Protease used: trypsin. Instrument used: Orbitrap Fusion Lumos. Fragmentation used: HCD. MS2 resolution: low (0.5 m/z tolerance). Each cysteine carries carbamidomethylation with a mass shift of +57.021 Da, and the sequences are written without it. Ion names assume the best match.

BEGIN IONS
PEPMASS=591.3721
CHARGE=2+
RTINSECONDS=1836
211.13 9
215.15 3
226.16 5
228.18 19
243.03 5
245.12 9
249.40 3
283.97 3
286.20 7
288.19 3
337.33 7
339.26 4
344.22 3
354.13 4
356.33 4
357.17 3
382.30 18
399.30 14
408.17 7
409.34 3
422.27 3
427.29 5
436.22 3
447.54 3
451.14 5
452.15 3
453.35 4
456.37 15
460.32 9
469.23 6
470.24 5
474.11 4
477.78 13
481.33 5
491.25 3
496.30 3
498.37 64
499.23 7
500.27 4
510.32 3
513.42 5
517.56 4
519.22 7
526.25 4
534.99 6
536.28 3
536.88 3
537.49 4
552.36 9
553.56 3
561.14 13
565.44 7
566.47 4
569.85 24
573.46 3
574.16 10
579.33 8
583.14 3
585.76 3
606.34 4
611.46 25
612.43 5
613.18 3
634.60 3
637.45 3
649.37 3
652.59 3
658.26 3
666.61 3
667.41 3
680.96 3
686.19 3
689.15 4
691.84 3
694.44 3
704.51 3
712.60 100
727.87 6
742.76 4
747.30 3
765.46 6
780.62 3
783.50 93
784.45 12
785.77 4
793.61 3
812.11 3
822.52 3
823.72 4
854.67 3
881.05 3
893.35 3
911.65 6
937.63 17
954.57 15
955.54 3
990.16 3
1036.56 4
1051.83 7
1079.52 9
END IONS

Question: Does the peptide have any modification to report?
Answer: Yes. The peptide carries the following: carbamylation on K3.

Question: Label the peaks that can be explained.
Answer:
288.19 y_2+ +LR
498.37 y_4+ +PL
611.46 y_5+ +L
712.60 y_6+ +T
783.50 y_7+ +A
954.57 y_8+ +K(+43.01)
477.78 y_8++
228.18 b_2+ +LN
399.30 b_3+ +K(+43.01)
481.33 y_4-NH3+
937.63 y_8-NH3+
211.13 b_2-NH3+
382.30 b_3-NH3+
453.35 b_4-NH3+
667.41 b_6-NH3+
499.23 y_4+ isotope
612.43 y_5+ isotope
784.45 y_7+ isotope
955.54 y_8+ isotope

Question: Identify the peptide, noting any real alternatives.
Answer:
  LNK(+43.01)ATLPLLR | 90%